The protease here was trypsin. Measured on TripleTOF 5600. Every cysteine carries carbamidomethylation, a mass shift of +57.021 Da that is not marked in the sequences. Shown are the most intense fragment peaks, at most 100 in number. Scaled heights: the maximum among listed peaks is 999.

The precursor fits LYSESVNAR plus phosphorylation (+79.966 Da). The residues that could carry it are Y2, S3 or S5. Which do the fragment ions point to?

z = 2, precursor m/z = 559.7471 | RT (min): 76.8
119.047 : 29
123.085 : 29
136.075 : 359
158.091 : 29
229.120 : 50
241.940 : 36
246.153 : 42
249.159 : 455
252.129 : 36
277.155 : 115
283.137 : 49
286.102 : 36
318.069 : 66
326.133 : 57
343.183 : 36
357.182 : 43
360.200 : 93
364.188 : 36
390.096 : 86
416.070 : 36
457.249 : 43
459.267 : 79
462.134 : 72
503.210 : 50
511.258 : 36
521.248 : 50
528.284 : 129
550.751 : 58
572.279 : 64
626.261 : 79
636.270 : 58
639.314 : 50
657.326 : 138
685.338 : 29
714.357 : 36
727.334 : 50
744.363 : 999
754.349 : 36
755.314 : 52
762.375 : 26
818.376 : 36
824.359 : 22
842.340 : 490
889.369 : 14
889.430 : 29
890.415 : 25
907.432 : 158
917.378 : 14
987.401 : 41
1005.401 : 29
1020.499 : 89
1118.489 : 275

It is on S5, making the peptide LYSES[Phospho]VNAR. b3 at 364.188, y5 at 626.261 and y6 at 755.314 can be explained by S5 but not by S3. A fit to b2 at 277.155, y5 at 626.261 and y7 at 842.340 is obtained with S5 and not with Y2.

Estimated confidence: 99%
Assigned peaks: 744.363 = y7-H3PO4, 842.340 = y7, 249.159 = a2, 136.075 = imm Y, 1118.489 = parent, 907.432 = y8-H3PO4, 657.326 = y6-H3PO4, 528.284 = y5-H3PO4, 277.155 = b2, 360.200 = y3, 459.267 = y4, 626.261 = y5, 550.751 = parent-H2O(2+), 755.314 = y6, 503.210 = y8(2+), 246.153 = y2, 987.401 = y8-H2O, 364.188 = b3, 1005.401 = y8, 158.091 = y1-NH3